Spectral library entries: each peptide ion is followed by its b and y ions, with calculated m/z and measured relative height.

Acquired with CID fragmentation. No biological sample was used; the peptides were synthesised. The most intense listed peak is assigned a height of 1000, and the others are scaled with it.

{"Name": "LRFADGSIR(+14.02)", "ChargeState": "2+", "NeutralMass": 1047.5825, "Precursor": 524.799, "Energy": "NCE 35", "peak_list": [[189.135,100,"y1"],[270.192,60,"b2"],[389.251,20,"y3"],[390.206,20,"y7 2+"],[417.261,30,"b3"],[430.735,10,"b8 2+"],[446.272,1000,"y4"],[468.257,20,"y8 2+"],[488.298,50,"b4"],[561.299,70,"y5"],[603.325,970,"b5"],[632.336,80,"y6"],[660.346,10,"b6"],[747.378,70,"b7"],[779.405,320,"y7"],[860.462,170,"b8"]]}

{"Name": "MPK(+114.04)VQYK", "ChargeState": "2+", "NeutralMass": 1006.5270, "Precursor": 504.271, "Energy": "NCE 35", "peak_list": [[147.113,20,"y1"],[229.101,20,"b2"],[310.176,70,"y2"],[390.224,130,"y5 2+"],[431.218,20,"b6 2+"],[438.751,1000,"y6 2+"],[471.238,160,"b3"],[537.303,110,"y4"],[570.307,50,"b4"],[698.365,60,"b5"],[779.441,130,"y5"],[861.429,120,"b6"],[876.494,210,"y6"]]}

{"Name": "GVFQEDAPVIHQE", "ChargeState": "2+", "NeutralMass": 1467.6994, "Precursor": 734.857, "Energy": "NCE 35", "peak_list": [[276.119,150,"y2"],[304.166,30,"b3"],[397.214,40,"y7 2+"],[413.178,520,"y3"],[432.224,40,"b4"],[454.727,30,"y8 2+"],[526.262,150,"y4"],[561.267,150,"b5"],[583.278,310,"y10 2+"],[597.301,10,"b11 2+"],[625.330,60,"y5"],[656.812,290,"y11 2+"],[661.330,160,"b12 2+"],[676.294,160,"b6"],[706.346,30,"y12 2+"],[722.383,1000,"y6"],[747.331,320,"b7"],[793.420,290,"y7"],[844.384,40,"b8"],[908.447,440,"y8"],[943.452,100,"b9"],[1037.490,320,"y9"],[1056.536,500,"b10"],[1165.548,40,"y10"],[1193.595,30,"b11"],[1312.617,10,"y11"]]}

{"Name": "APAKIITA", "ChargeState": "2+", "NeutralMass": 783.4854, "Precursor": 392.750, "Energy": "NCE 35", "peak_list": [[169.097,80,"b2"],[191.103,150,"y2"],[240.134,20,"b3"],[304.187,20,"y3"],[348.226,190,"b7 2+"],[357.231,1000,"y7 2+"],[368.229,10,"b4"],[481.313,30,"b5"],[545.366,40,"y5"],[594.397,240,"b6"],[616.403,290,"y6"],[695.445,130,"b7"],[713.456,40,"y7"]]}

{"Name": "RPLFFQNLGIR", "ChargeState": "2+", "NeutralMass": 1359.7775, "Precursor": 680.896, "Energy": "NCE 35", "peak_list": [[452.245,50,"b7 2+"],[458.309,100,"y4"],[508.787,50,"b8 2+"],[514.314,100,"b4"],[537.298,100,"b9 2+"],[572.352,100,"y5"],[602.846,200,"y10 2+"],[661.382,100,"b5"],[700.410,100,"y6"],[789.441,150,"b6"],[847.478,150,"y7"],[903.484,200,"b7"],[994.547,250,"y8"],[1016.568,250,"b8"],[1073.589,300,"b9"],[1107.631,150,"y9"],[1186.673,400,"b10"],[1204.684,1000,"y10"]]}

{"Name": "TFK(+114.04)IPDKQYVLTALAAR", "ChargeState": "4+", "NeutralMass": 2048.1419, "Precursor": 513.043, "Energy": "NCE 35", "peak_list": [[159.100,10,"y3 2+"],[175.119,70,"y1"],[215.642,80,"y4 2+"],[246.156,190,"y2"],[249.123,190,"b2"],[251.161,100,"y5 2+"],[301.685,240,"y6 2+"],[302.676,50,"b4 2+"],[315.512,20,"b7 3+"],[317.193,840,"y3"],[358.227,90,"y7 2+"],[407.761,20,"y8 2+"],[408.716,30,"b6 2+"],[412.552,40,"b9 3+"],[430.277,990,"y4"],[445.575,130,"b10 3+"],[450.258,20,"y12 3+"],[472.764,40,"b7 2+"],[482.609,50,"y13 3+"],[483.270,610,"b11 3+"],[489.293,20,"y9 2+"],[491.261,110,"b3"],[501.314,560,"y5"],[520.303,20,"y14 3+"],[536.793,20,"b8 2+"],[540.631,330,"b13 3+"],[553.322,20,"y10 2+"],[578.326,860,"b14 3+"],[601.016,80,"y15 3+"],[602.362,1000,"y6"],[604.345,150,"b4"],[617.369,30,"y11 2+"],[618.325,170,"b9 2+"],[625.684,100,"b16 3+"],[667.859,470,"b10 2+"],[674.883,70,"y12 2+"],[701.398,20,"b5"],[715.446,270,"y7"],[723.409,70,"y13 2+"],[724.401,510,"b11 2+"],[774.925,410,"b12 2+"],[810.443,340,"b13 2+"],[814.515,20,"y8"],[866.985,70,"b14 2+"],[944.520,20,"b7"]]}

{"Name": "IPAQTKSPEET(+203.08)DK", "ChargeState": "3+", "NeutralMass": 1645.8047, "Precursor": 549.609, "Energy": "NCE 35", "peak_list": [[211.144,56,"b2"],[363.711,28,"b7 2+"],[410.240,56,"b4"],[461.206,139,"y6 2+"],[476.759,28,"b9 2+"],[541.280,28,"b10 2+"],[619.293,111,"y9 2+"],[639.382,167,"b6"],[683.323,111,"y10 2+"],[695.309,28,"y4"],[718.841,500,"y11 2+"],[726.414,56,"b7"],[750.857,28,"b12 2+"],[767.368,1000,"y12 2+"],[921.405,28,"y6"]]}

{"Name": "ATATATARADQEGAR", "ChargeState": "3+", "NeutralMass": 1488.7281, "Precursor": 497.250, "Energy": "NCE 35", "peak_list": [[173.092,102,"b2"],[175.119,31,"y1"],[244.129,31,"b3"],[303.178,41,"y3"],[345.177,61,"b4"],[372.704,20,"b8 2+"],[408.222,20,"b9 2+"],[416.214,143,"b5"],[432.220,41,"y4"],[451.726,204,"y8 2+"],[465.736,71,"b10 2+"],[487.244,398,"y9 2+"],[517.262,51,"b6"],[529.765,20,"b11 2+"],[537.768,663,"y10 2+"],[560.279,51,"y5"],[573.286,439,"y11 2+"],[588.299,41,"b7"],[594.286,20,"b12 2+"],[622.797,10,"b13 2+"],[623.810,326,"y12 2+"],[658.315,31,"b14 2+"],[659.329,1000,"y13 2+"],[675.306,20,"y6"],[709.853,31,"y14 2+"],[746.343,20,"y7"]]}

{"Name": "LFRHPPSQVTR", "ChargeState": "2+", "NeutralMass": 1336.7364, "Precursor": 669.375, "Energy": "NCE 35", "peak_list": [[261.160,30,"b2"],[276.167,10,"y2"],[344.193,20,"y6 2+"],[374.716,70,"b6 2+"],[375.235,40,"y3"],[392.719,60,"y7 2+"],[417.261,420,"b3"],[418.232,100,"b7 2+"],[461.249,50,"y8 2+"],[482.262,70,"b8 2+"],[531.796,60,"b9 2+"],[539.299,110,"y9 2+"],[554.320,290,"b4"],[582.320,60,"b10 2+"],[590.326,50,"y5"],[612.833,40,"y10 2+"],[651.373,190,"b5"],[687.378,120,"y6"],[748.425,10,"b6"],[784.431,1000,"y7"],[921.490,780,"y8"],[963.516,30,"b8"],[1062.584,50,"b9"],[1163.632,70,"b10"]]}

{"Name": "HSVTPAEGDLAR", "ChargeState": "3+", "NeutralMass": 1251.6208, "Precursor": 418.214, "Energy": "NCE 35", "peak_list": [[175.119,90,"y1"],[213.111,10,"b4 2+"],[246.156,170,"y2"],[261.637,360,"b5 2+"],[266.148,30,"y5 2+"],[297.156,590,"b6 2+"],[324.167,20,"b3"],[330.669,240,"y6 2+"],[359.240,110,"y3"],[361.677,1000,"b7 2+"],[366.188,10,"y7 2+"],[390.188,370,"b8 2+"],[425.214,240,"b4"],[447.701,90,"b9 2+"],[465.238,20,"y9 2+"],[474.267,200,"y4"],[504.243,120,"b10 2+"],[514.772,20,"y10 2+"],[522.267,30,"b5"],[531.289,750,"y5"],[539.762,60,"b11 2+"],[558.288,20,"y11 2+"],[593.304,870,"b6"],[660.331,290,"y6"],[722.347,70,"b7"],[731.368,20,"y7"],[894.395,30,"b9"]]}

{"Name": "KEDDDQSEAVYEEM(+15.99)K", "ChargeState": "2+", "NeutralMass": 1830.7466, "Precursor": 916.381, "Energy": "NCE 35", "peak_list": [[294.148,133,"y2"],[373.172,133,"b3"],[423.191,67,"y3"],[488.199,333,"b4"],[552.233,200,"y4"],[603.226,467,"b5"],[715.297,933,"y5"],[731.284,133,"b6"],[814.365,267,"y6"],[818.316,67,"b7"],[852.333,200,"y14 2+"],[885.402,1000,"y7"],[947.359,333,"b8"],[1014.445,133,"y8"],[1018.396,267,"b9"],[1101.477,333,"y9"],[1117.464,933,"b10"],[1229.535,467,"y10"],[1280.528,467,"b11"],[1344.562,467,"y11"],[1409.570,333,"b12"],[1459.589,200,"y12"],[1538.613,333,"b13"],[1574.616,133,"y13"],[1703.659,133,"y14"]]}

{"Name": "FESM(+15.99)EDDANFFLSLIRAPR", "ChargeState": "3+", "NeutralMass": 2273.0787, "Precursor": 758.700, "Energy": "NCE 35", "peak_list": [[277.118,60,"b2"],[364.150,30,"b3"],[406.759,10,"y7 2+"],[463.301,20,"y8 2+"],[511.186,10,"b4"],[536.835,20,"y9 2+"],[610.369,30,"y10 2+"],[640.228,30,"b5"],[667.391,500,"y11 2+"],[702.909,180,"y12 2+"],[725.478,30,"y6"],[817.936,310,"y14 2+"],[870.282,20,"b7"],[882.457,500,"y15 2+"],[955.975,170,"y16 2+"],[999.491,1000,"y17 2+"],[1001.964,20,"b17 2+"],[1055.362,20,"b9"],[1064.012,40,"y18 2+"]]}

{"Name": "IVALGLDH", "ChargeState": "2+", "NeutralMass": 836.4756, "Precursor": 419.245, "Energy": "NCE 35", "peak_list": [[213.160,390,"b2"],[284.197,110,"b3"],[313.169,10,"y6 2+"],[362.703,30,"y7 2+"],[384.188,20,"y3"],[397.281,130,"b4"],[441.209,260,"y4"],[454.302,20,"b5"],[554.293,110,"y5"],[625.330,1000,"y6"],[724.399,30,"y7"]]}